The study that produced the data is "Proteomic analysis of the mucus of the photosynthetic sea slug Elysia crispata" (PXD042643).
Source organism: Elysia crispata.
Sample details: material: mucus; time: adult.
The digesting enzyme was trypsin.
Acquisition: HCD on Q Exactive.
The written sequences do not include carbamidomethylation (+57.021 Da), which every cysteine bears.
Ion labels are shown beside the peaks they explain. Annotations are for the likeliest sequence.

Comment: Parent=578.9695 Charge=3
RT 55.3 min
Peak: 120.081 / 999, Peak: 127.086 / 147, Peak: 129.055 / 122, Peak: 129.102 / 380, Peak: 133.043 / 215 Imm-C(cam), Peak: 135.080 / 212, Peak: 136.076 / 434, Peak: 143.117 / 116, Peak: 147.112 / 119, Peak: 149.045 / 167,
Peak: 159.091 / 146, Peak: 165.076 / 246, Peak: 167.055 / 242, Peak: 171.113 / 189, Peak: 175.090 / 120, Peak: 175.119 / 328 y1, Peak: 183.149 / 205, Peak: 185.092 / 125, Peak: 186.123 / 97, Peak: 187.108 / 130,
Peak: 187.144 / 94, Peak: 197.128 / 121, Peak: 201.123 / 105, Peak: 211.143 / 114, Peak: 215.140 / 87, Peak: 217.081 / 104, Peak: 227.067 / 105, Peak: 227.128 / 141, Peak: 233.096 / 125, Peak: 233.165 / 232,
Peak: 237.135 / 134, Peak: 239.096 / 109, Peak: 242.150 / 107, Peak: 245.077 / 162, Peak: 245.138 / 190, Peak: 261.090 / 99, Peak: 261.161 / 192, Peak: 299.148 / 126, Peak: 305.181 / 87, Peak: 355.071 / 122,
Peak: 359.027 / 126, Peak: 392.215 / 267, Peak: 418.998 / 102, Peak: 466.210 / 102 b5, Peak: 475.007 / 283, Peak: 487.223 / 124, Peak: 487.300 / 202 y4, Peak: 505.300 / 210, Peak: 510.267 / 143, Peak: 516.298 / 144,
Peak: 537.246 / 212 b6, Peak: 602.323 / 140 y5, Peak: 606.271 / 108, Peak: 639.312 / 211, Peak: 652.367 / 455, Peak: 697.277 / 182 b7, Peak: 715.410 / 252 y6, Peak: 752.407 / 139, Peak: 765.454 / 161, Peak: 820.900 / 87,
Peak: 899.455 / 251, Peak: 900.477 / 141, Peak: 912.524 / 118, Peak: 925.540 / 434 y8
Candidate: GHEAAACIPLLDLAQR (99%)
PTMs: only the fixed ones
Molecular formula: C74H123N23O23S
Monoisotopic mass: 1733.8883 Da
Precursor mass error: -0.9 ppm
Intensity explained: 17%
Precursor neutral mass: 1733.887 Da